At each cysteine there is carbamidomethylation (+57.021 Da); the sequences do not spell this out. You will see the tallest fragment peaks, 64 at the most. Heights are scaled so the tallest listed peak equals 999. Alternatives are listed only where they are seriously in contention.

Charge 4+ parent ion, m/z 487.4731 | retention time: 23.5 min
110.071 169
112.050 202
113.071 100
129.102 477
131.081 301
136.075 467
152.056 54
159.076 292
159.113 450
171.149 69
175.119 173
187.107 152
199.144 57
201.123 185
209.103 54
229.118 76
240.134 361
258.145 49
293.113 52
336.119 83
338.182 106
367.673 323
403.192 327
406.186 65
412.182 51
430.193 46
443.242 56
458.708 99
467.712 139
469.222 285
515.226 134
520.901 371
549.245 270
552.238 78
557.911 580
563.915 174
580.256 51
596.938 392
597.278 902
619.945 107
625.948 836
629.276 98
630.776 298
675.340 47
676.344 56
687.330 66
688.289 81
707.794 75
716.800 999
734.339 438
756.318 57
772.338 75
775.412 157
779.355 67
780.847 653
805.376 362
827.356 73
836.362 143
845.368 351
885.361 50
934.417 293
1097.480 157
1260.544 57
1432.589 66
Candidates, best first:
1) ASVEKGDYYEAHQMYR (high)
PTMs: none
Calculated mass: 1945.8629 Da
Error: +0.2 ppm
Share of listed intensity explained: 81%
Bonds covered: 15 of 15
Protein match: Golgi to ER traffic protein 4 homolog (GET4, Q7L5D6)
Protein positions: 32-47
Taxon: Homo sapiens
Observed mass: 1945.863 Da
Labelled peaks: 110.071 (imm H), 131.081 (a2), 136.075 (imm Y), 159.076 (b2), 159.113 (SV-CO internal), 175.119 (y1), 187.107 (SV internal), 201.123 (VE-CO internal), 209.103 (AH internal), 229.118 (VE internal), 240.134 (b3-H2O), 258.145 (b3), 293.113 (YE internal), 336.119 (GDY internal), 338.182 (y2), 367.673 (y5(2+)), 403.192 (y6(2+)), 430.193 (EKGD internal), 458.708 (y7-H2O(2+)), 467.712 (y7(2+)), 469.222 (y3), 520.901 (y12(3+)), 549.245 (y8(2+)), 563.915 (y13(3+)), 580.256 (y4-NH3), 596.938 (y14(3+)), 597.278 (y4), 625.948 (y15(3+)), 630.776 (y9(2+)), 687.330 (b7), 688.289 (y10(2+)), 707.794 (y11-H2O(2+)), 716.800 (y11(2+)), 734.339 (y5), 772.338 (y12-NH3(2+)), 780.847 (y12(2+)), 805.376 (y6), 836.362 (y13-H2O(2+)), 845.368 (y13(2+)), 934.417 (y7), 1097.480 (y8), 1260.544 (y9), 1432.589 (y11)

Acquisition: The sample comes from Homo sapiens. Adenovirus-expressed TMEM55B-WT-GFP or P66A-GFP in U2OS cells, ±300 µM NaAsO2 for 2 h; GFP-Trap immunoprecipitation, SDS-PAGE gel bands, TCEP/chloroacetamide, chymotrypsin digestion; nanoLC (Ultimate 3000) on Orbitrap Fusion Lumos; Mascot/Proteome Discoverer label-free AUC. Experimental condition: strain: U2OS; material: cells; genotype: overexpression of TMEM55B-GFP; extract: GFP immunoprecipitation, gel bands. Instrument used: Orbitrap Fusion Lumos. Fragmentation used: HCD.